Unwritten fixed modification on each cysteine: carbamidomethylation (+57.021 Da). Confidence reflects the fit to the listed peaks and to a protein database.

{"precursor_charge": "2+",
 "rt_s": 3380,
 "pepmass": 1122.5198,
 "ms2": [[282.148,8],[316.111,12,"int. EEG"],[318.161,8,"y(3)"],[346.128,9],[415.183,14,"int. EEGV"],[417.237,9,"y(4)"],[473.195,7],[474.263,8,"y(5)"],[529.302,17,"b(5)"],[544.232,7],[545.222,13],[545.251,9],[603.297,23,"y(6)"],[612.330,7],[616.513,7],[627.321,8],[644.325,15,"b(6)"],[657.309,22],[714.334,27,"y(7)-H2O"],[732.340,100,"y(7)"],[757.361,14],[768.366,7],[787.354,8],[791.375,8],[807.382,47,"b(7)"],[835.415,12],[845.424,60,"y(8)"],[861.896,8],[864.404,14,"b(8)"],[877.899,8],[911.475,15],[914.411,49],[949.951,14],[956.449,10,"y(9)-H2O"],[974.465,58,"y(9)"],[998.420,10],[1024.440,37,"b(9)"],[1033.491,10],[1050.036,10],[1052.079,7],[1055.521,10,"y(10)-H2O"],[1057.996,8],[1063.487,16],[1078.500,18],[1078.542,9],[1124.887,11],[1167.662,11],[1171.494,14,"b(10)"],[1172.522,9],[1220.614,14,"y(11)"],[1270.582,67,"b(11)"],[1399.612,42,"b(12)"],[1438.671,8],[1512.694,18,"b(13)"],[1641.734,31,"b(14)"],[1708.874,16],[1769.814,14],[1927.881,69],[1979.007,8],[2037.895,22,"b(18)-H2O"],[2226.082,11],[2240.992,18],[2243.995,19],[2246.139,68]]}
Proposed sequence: VTNLTDYGCFVEIEEGVEGL
Conf.: firm
Chemical formula: C98H150N22O36S; Backbone bonds with an ion: 13 of 19; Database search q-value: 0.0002; Measured neutral mass: 2243.025 Da; Termini: one end was not made by the enzyme; Stretches of unproven order: V1-T5, E18-L20

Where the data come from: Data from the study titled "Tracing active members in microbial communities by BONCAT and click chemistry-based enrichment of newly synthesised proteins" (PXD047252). The study's record names Saccharomyces cerevisiae and Escherichia coli str. K-12 substr. W3110. Recorded for this sample: extract: newly synthesised protein eluate (amino acid-blocked streptavidin beads). The protein sample was treated with trypsin for digestion. The instrument used was Bruker Daltonics timsTOF series.